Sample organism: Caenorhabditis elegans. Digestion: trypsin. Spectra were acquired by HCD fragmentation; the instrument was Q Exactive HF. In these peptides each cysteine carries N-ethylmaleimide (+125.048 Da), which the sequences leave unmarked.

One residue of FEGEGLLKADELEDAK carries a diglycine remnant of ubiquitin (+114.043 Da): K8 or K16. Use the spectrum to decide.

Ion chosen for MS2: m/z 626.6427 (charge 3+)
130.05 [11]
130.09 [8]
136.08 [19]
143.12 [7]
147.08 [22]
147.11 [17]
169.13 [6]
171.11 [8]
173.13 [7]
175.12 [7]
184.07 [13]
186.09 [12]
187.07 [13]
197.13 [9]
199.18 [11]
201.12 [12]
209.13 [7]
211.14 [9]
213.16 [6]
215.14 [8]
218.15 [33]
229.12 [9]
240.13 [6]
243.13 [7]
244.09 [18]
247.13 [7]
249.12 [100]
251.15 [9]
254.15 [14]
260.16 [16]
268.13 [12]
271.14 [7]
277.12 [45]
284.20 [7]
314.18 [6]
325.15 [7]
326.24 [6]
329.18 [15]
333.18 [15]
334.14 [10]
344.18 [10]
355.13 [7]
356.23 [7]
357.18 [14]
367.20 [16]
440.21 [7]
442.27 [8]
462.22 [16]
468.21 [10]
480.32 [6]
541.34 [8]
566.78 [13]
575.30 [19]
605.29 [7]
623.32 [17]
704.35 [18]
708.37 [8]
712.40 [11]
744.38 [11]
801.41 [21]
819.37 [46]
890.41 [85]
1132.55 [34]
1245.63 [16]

Result: site K8, FEGEGLLK[GG]ADELEDAK. y2 at 218.15, y7 at 819.37 and y8 at 890.41 will fit K8 but will not fit K16.

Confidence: high, 99%
Annotated peaks:
130.09	y1-NH3
143.12	GL-CO internal
147.11	y1
171.11	GL internal
187.07	EG internal
201.12	y2-NH3
215.14	EL-CO internal
218.15	y2
243.13	EL internal
244.09	GEG internal
249.12	a2
277.12	b2
284.20	GLL internal
314.18	K[GG]A internal
333.18	y3
334.14	b3
356.23	LK[GG] internal
357.18	GEGL internal
462.22	y4
566.78	y9++
575.30	y5
623.32	y10++
704.35	y6
708.37	y12++
801.41	y14++
819.37	y7
890.41	y8
1132.55	y9
1245.63	y10